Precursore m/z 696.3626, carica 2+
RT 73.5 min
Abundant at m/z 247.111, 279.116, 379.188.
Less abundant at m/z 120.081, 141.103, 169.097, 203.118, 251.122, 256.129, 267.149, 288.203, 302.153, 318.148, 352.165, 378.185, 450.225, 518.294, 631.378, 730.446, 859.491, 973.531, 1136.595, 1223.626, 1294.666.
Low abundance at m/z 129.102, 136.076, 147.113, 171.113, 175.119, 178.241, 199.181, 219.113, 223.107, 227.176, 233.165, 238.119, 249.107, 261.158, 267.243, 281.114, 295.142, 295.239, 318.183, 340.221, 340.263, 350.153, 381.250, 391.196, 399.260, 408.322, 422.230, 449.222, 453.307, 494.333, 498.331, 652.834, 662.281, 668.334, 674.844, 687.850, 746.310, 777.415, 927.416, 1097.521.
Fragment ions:
y10	1223.626
b2	169.097
a2	141.103
y8	973.531
y6	730.446
y5	631.378
y11	1294.666
b3	256.129
y2	288.203
y9	1136.595
y7	859.491
y4	518.294
y1	175.119
p-NH3++	687.850
immonium Y	136.076
b3-H2O	238.119
b6	662.281
Best hit: PASYNEVLTELR
Reliability: 0.99
Runners-up: none in contention
Modified residues: none; Elemental formula: C61H98N16O21; Bonds covered: 10 of 11; Order taken from the database: T9-E10

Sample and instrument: Species: Moorella thermoacetica ATCC 39073. Experimental condition: strain: ATCC 39073. Proteins were digested with trypsin. The instrument in this experiment was Orbitrap Fusion Lumos; ions were fragmented by HCD.